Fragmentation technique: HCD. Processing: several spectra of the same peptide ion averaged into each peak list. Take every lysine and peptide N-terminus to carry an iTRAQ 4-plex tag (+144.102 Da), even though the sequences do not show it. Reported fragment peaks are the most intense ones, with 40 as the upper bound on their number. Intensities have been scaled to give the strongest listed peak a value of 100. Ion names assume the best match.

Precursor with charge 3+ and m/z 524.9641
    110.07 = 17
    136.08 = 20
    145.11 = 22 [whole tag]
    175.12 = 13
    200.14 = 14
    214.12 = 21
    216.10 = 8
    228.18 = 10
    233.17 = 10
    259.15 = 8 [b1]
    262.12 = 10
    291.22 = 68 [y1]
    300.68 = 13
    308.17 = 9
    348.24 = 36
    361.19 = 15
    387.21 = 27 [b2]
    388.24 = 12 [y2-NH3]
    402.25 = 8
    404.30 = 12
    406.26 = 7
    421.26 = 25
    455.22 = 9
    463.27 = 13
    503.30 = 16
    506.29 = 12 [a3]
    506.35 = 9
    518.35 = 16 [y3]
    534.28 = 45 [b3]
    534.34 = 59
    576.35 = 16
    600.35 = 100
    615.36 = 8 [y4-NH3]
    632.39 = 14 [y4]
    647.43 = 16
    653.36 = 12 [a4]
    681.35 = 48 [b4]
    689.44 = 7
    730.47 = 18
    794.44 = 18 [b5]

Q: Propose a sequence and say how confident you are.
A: NQFFLFNINK
Assignment confidence: very high, 99%

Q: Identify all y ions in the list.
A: y1, y3 and y4.

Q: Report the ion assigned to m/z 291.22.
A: m/z 291.22 is labelled y1, which refers to the last residue (K), charge 1+.